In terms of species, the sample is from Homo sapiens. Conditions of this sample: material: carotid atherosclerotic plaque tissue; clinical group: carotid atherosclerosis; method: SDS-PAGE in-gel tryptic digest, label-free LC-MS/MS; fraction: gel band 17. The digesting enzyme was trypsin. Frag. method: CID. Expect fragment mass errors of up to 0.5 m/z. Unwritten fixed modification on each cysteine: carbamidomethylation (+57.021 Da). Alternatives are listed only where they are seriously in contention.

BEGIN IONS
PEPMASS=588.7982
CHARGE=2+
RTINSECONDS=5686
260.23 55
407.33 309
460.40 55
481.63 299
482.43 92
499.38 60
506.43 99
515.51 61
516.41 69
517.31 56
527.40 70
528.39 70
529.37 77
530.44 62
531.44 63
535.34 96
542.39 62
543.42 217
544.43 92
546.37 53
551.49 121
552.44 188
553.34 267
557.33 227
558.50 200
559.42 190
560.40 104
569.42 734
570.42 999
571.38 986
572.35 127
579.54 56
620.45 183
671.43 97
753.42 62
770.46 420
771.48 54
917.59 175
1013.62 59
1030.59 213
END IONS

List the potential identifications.
  LEQGENVFLQ | 99%

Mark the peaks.
260.23: y2, 407.33: y3, 506.43: y4, 529.37: a5, 557.33: b5, 620.45: y5, 671.43: b6, 753.42: b7-NH3, 770.46: b7, 771.48: b7 13C, 917.59: b8, 1013.62: b9-NH3, 1030.59: b9